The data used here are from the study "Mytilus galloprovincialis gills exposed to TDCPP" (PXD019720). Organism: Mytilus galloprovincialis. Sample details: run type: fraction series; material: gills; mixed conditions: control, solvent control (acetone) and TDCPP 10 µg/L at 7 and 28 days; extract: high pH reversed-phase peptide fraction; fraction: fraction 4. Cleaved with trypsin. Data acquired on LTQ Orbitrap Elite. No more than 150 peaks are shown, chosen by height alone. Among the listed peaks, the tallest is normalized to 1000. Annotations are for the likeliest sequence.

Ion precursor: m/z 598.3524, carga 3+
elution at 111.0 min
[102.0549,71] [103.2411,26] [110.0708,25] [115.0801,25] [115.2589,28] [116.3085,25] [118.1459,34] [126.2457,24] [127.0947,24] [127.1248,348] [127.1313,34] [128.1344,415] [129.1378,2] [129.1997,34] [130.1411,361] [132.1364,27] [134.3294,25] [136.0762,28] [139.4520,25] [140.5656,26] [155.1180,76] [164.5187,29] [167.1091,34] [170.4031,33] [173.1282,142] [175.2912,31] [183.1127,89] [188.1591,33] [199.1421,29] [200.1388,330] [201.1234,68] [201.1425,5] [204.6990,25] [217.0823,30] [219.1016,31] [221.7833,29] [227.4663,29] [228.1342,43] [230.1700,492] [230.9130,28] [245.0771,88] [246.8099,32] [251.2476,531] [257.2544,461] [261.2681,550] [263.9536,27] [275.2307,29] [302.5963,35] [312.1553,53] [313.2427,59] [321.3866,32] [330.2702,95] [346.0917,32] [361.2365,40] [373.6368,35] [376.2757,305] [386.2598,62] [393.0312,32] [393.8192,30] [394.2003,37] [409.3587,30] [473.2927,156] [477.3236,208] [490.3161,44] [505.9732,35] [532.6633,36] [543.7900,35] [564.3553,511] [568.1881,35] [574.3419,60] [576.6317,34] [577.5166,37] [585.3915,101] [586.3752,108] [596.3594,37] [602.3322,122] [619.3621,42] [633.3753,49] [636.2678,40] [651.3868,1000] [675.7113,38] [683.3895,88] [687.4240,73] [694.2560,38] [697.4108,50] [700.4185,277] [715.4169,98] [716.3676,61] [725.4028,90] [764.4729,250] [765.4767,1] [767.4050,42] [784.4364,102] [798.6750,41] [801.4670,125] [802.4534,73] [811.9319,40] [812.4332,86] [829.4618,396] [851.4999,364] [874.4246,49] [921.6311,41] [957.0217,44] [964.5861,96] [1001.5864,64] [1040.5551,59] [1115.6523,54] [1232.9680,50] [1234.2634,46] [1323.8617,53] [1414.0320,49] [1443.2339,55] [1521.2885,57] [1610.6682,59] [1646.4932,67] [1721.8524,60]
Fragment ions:
ion	m/z
y1 +K(tmt)	376.2757
y2 +T	477.3236
y3 +S	564.3553
y4 +S	651.3868
y5 +L	764.4729
y6 +S	851.4999
y7 +L	964.5861
b2 +NL	228.1342
b3 +K(tmt)	585.3915
b4 +D	700.4185
b5 +E	829.4618
y4-H2O	633.3753
b4-NH3	683.3895
b5-NH3	812.4332
a2	200.1388
a5	801.4670
internal LK(tmt)D	586.3752
internal K(tmt)DE	602.3322
internal LK(tmt)DE	715.4169
Imm-E	102.0549
intact tag	230.1700
reporter ion	127.1248
reporter ion	127.1313
reporter ion	128.1344
reporter ion	129.1378
reporter ion	130.1411
a2 iso1	201.1425
y5 iso1	765.4767
Peptide candidates: {"NLK(tmt)DELSLSSTK(tmt)": "99%"}
Modifications: a TMT 6/10/11-plex tag on K3 and a TMT 6/10/11-plex tag on K12; Elemental formula: C72[13C]8H139N17[15N]2O26; Precursor mass error: +0.3 ppm; Matched intensity: 54%; Bonds covered: 10 of 11; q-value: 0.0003; Protein: Mitochondria-eating protein (MGAL_10B062351, A0A8B6E895); Position in protein: 270-281; Organism: Mytilus galloprovincialis; Observed mass: 1792.035 Da; Stretches of unproven order: N1-L2